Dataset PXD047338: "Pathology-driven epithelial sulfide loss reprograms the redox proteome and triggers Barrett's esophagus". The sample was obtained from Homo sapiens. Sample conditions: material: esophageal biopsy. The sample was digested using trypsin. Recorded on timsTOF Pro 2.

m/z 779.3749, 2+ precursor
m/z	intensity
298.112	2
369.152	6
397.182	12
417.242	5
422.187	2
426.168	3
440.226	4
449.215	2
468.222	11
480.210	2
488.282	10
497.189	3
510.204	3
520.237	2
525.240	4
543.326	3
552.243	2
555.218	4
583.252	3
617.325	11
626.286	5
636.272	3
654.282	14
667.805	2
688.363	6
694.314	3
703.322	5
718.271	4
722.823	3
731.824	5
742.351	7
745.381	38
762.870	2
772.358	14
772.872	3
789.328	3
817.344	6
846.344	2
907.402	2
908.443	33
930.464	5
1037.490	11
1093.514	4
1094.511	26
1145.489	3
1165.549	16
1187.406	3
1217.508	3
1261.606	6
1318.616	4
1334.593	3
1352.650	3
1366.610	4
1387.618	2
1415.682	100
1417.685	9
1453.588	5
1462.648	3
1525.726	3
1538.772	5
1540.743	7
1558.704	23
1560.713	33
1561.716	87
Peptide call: AAPGPAYEEEGTPLR
How sure: 0.90
Alternatives: none
Modified residues: none
Chemical formula: C68H104N18O24
Cleavages seen: 6 of 14
Protein match: Innate immunity activator protein (INAVA, Q3KP66)
Location: 540-554
Organism: Homo sapiens
Stretches of unproven order: P5-A6, G11-R15
Matched peaks:
- y5, 543.326
- y8, 930.464
- y9, 1093.514
- y11, 1261.606
- y12, 1318.616
- y13, 1415.682